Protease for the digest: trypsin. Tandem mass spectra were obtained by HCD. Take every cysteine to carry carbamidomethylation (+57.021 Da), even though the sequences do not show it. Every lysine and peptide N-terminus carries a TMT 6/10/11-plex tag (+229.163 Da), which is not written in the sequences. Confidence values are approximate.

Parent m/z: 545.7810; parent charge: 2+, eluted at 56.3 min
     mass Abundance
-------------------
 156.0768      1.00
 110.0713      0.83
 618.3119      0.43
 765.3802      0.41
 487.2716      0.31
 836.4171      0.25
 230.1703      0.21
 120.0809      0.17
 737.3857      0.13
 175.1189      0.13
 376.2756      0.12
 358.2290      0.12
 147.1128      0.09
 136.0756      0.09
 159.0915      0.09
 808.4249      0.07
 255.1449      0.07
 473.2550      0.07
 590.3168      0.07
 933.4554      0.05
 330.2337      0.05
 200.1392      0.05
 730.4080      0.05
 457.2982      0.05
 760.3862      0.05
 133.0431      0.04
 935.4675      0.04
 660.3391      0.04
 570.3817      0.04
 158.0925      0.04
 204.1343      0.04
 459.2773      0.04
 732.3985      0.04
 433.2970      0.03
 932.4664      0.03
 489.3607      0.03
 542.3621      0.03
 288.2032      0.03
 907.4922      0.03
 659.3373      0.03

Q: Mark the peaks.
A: 110.0713 -> imm(H) | 120.0809 -> imm(F) | 156.0768 -> y1+ | 230.1703 -> tag ion | 255.1449 -> y2+ | 330.2337 -> a1+ | 358.2290 -> b1+ | 459.2773 -> a2+ | 473.2550 -> y4+ | 487.2716 -> b2+ | 590.3168 -> a3+ | 618.3119 -> b3+ | 737.3857 -> a4+ | 765.3802 -> b4+ | 808.4249 -> a5+ | 836.4171 -> b5+

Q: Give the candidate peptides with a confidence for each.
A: QEMFAVH [0.98]